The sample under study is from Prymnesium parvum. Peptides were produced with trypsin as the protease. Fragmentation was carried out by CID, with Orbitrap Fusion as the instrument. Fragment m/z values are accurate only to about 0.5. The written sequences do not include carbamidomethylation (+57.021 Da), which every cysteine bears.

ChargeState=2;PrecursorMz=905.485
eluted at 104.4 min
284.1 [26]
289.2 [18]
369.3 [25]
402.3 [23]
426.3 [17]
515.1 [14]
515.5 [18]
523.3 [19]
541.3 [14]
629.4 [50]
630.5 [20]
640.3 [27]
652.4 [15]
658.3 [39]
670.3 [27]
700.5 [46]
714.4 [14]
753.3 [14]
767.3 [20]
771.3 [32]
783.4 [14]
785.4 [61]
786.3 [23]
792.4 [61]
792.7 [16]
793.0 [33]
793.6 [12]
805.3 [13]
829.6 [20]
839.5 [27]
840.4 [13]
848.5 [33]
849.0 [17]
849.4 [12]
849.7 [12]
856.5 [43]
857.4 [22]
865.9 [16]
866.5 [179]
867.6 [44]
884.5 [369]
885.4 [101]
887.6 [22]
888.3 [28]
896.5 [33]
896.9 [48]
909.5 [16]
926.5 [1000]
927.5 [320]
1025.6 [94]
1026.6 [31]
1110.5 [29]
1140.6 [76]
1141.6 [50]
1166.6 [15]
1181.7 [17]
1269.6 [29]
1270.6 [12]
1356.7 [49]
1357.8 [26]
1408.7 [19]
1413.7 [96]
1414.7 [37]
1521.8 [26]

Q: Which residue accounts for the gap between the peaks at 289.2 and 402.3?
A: Subtraction gives 113.1, which matches the residue mass of leucine or isoleucine (L/I) (113.1).

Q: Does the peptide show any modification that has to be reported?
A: None.

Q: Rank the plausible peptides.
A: LLGLGSEDVPEANLLNR
Certainty: very high, 99%

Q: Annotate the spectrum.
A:
- y8, 926.5
- b9, 884.5
- y8 isotope, 927.5
- b9-H2O, 866.5
- b9 isotope, 885.4
- y13, 1413.7
- y9, 1025.6
- y10, 1140.6
- y15++, 792.4
- b8, 785.4
- y5, 629.4
- y10 isotope, 1141.6
- y12, 1356.7
- y6, 700.5
- b9-H2O isotope, 867.6
- a9, 856.5
- y13 isotope, 1414.7
- p-H2O++, 896.5
- y9 isotope, 1026.6
- b11, 1110.5
- y11, 1269.6
- b7, 670.3
- y12 isotope, 1357.8
- b15, 1521.8
- b3, 284.1
- a4, 369.3
- b8 isotope, 786.3
- y3, 402.3
- y5 isotope, 630.5
- y7, 829.6
- b6-H2O, 523.3
- b14, 1408.7
- y2, 289.2
- b7-H2O, 652.4
- b6, 541.3
- y11 isotope, 1270.6

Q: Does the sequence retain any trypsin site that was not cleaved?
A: Count: 0.

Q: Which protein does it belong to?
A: Calmodulin (AB1Y20_006987, A0AB34IZV6), residues 966 to 982.